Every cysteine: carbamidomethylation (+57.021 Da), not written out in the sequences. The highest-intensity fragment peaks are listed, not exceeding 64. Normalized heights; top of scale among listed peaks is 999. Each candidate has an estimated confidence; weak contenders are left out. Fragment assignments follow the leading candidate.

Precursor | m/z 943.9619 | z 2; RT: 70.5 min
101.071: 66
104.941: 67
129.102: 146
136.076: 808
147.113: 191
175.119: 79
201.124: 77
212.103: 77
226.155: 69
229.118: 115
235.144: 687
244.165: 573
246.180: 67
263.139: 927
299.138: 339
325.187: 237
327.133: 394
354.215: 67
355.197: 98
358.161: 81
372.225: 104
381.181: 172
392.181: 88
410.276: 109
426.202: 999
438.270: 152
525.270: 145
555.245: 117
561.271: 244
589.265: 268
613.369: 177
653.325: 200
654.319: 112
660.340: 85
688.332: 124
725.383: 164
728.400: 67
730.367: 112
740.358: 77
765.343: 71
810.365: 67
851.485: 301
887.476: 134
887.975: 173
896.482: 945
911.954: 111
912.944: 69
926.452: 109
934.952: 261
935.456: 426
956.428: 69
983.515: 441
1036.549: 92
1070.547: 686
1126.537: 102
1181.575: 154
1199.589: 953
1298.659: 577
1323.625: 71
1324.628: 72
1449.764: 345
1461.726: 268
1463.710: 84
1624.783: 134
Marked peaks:
  147.113 y1
  244.165 y2
  372.225 y3
  613.369 y5
  728.400 y6
  896.482 y8
  983.515 y9
  1070.547 y10
  1199.589 y11
  1298.659 y12
  1461.726 y13
  1624.783 y14
  263.139 b2
  426.202 b3
  589.265 b4
  688.332 b5
  129.102 y1-18
  226.155 y2-18
  354.215 y3-18
  355.197 y3-17
  1181.575 y11-18
  235.144 a2
  561.271 a4
  660.340 a5
  934.952 precursor-18^2
  935.456 precursor-17^2
  201.124 int VE-28
  229.118 int VE
  299.138 int YY-28
  327.133 int YY
  392.181 int YVE
  525.270 int VYYV
  555.245 int YYVE
  653.325 int PADQLQ
  101.071 imm(Q)
  136.076 imm(Y)
Possible identities:
1) YVYYVESSPADQLQPK (99%)
Modified residues: none | Calculated mass: 1885.9098 Da | Precursor mass error: -0.3 ppm | Intensity explained: 78% | Bonds covered: 12 of 15 | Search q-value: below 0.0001 | Measured neutral mass: 1885.909 Da

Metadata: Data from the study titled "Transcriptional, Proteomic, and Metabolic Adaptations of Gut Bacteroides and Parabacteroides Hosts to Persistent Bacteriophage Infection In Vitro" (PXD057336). For digestion, trypsin was used. Spectra from Orbitrap Exploris 480, fragmentation method HCD.